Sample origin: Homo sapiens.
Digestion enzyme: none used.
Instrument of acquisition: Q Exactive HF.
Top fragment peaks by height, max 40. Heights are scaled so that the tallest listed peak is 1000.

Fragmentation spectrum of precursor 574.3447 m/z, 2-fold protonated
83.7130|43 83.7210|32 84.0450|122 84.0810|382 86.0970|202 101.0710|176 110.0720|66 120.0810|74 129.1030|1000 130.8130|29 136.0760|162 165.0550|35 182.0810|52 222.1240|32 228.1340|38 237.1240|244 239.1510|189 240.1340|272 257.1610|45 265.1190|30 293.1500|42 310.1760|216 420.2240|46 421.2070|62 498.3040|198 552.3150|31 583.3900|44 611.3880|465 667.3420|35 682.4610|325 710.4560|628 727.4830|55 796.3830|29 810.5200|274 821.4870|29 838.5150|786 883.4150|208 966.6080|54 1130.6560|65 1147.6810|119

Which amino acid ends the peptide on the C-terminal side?
Tyrosine, Y.

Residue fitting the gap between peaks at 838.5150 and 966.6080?
Gap 128.0930: lysine (K), residue mass 128.0950.

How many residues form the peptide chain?
It contains 9 residues.

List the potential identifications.
RVIELVQKY
How sure: 99%
Other possibilities: none

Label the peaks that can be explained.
{"182.0810": "y1", "310.1760": "y2", "498.3040": "b4", "611.3880": "b5", "710.4560": "b6", "838.5150": "b7", "966.6080": "b8", "293.1500": "y2-17", "420.2240": "y3-18", "421.2070": "y3-17", "239.1510": "b2-17", "821.4870": "b7-17", "583.3900": "a5", "682.4610": "a6", "810.5200": "a7", "1147.6810": "parent", "228.1340": "int. VQ", "257.1610": "int. QK", "84.0450": "imm(E-18)", "84.0810": "imm(K-17)", "86.0970": "imm(L/I)", "101.0710": "imm(Q)", "136.0760": "imm(Y)"}

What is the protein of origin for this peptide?
Transcriptional activator Myb (MYB, P10242), residues 102 to 110 (shared; other genes: 1).

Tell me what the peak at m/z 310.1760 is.
m/z: 310.1760 | Ion: y2 | Description: the last 2 residues (KY), charge 1+

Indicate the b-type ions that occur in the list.
b4, b5, b6, b7 and b8.

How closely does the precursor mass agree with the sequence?
The error is -1.1 ppm relative to the theoretical m/z of 574.3453.